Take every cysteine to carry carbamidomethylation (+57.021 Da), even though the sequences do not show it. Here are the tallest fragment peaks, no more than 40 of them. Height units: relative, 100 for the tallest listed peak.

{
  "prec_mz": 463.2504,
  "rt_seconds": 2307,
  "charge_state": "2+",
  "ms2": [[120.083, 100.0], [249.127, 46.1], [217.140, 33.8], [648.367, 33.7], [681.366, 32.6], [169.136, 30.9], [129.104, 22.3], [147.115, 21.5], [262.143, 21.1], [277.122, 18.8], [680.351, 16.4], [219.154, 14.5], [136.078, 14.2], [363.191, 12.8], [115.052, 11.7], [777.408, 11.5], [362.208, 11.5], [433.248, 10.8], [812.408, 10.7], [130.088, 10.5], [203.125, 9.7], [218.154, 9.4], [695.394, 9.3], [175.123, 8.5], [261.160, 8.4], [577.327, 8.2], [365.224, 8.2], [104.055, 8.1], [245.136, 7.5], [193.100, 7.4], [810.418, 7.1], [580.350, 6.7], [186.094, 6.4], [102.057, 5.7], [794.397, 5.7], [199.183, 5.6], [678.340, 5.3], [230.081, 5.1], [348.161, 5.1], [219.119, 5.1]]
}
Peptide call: IMTFATGGK 0.99
Modifications: none
Error: +13.3 ppm
Intensity explained: 54%
Bonds covered: 6 of 8
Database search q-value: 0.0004
Neutral mass: 924.486 Da
Residues whose order the peaks leave open: T3-F4
Fragment matches:
120.08	imm(F)
249.13	int. TF
217.14	a2
681.37	y7
129.10	y1-H2O
147.12	y1
115.05	int. GG
362.21	y4
433.25	y5
812.41	y8
130.09	y1-NH3
261.16	y3
104.06	imm(M)
245.14	b2
794.40	y8-H2O

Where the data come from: Conditions of this sample: material: bacterial cells; medium: meat simulation medium; time: exponential growth phase. The proteins had been digested by trypsin. The measurements used Q Exactive HF-X as the mass spectrometer and HCD for fragmentation.